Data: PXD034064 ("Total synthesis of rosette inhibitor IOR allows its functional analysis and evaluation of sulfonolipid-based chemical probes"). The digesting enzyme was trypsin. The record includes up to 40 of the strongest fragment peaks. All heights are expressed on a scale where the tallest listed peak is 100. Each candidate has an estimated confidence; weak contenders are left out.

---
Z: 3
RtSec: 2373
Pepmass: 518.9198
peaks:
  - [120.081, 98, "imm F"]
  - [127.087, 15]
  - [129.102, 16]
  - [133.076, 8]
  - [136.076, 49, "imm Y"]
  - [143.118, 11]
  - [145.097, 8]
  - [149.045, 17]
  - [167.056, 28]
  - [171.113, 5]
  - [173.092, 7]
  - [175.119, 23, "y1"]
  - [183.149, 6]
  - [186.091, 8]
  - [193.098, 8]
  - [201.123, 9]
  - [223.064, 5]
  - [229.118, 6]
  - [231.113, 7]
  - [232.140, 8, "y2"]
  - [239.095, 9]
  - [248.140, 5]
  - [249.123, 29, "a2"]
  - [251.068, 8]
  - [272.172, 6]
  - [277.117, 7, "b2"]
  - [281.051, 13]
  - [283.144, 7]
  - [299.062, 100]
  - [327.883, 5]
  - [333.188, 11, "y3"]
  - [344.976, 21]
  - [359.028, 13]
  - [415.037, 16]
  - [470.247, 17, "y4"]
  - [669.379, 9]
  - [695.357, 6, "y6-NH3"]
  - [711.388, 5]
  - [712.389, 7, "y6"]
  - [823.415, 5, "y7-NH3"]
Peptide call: FEQFYQAK[+43.0058]HTGR, 85%
Mods: carbamylation on K8
Formula: C70H99N21O20
Calculated mass: 1553.7375 Da
Precursor mass error: +0.0 ppm
Cleavages seen: 6 of 11
Protein's organism: Salpingoeca rosetta
Neutral mass: 1553.738 Da
Order not fixed by the main ion series: F1-E2, Q3-Q6, A7-K8